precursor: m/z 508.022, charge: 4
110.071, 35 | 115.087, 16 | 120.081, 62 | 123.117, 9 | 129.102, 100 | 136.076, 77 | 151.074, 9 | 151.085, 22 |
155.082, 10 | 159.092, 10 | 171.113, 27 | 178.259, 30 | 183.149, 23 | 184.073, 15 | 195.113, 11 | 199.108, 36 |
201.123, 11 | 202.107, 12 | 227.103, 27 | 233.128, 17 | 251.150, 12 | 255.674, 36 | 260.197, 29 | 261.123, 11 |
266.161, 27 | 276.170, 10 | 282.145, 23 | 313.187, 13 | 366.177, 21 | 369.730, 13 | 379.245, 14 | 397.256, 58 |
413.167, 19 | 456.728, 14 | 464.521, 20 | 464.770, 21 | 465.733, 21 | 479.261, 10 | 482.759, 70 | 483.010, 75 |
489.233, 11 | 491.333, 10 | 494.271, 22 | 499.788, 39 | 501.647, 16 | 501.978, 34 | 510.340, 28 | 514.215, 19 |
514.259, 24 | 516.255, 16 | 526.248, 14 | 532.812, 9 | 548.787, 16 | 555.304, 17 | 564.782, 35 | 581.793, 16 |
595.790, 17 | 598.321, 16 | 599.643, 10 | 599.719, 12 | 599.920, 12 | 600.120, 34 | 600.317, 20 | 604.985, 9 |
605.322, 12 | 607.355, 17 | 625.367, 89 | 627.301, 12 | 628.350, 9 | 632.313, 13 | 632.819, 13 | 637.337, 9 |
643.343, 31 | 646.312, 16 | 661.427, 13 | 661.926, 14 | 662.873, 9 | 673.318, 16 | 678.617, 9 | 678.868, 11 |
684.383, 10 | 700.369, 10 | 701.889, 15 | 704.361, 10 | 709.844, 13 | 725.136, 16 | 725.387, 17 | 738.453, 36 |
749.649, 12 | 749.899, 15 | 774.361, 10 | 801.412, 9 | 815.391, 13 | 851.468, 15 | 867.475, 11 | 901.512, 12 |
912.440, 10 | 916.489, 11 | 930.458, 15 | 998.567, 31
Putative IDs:
1. TPEGEIFKEPYLDIHKL (almost certain, 99%)
Share of listed intensity explained: 52%; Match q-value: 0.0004; Species: Homo sapiens; Order taken from the database: G4-E5, K8-E9, K16-L17
Annotation: 260.20 y2, 397.26 y3, 510.34 y4, 255.67 y4²⁺, 625.37 y5, 313.19 y5²⁺, 738.45 y6, 369.73 y6²⁺, 901.51 y7, 998.57 y8, 499.79 y8²⁺, 628.35 y10²⁺, 701.89 y11²⁺, 851.47 y14²⁺, 643.34 y16³⁺, 482.76 y16⁴⁺, 199.11 b2, 514.22 b5, 627.30 b6, 774.36 b7, 516.26 b9²⁺, 564.78 b10²⁺, 646.31 b11²⁺, 379.25 y3-H2O, 607.36 y5-H2O, 555.30 y9-H2O²⁺, 171.11 a2, 366.18 DIH internal, 413.17 PEGE internal, 479.26 LDIH internal, 489.23 PYLD internal, 494.27 DIHK internal, 526.25 PEGEI internal, 673.32 PEGEIF internal, 110.07 imm(H), 120.08 imm(F), 136.08 imm(Y), 483.01 y16⁴⁺ M+1

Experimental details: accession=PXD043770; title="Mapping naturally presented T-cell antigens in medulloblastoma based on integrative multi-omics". The sample material stems from Homo sapiens. Sample conditions: material: brain tumor tissue; clinical group: medulloblastoma; extract: HLA class II immunoprecipitation (Tü39 and L243). Peptides analyzed as is, no protease digest. Setup: Orbitrap Fusion Lumos, HCD.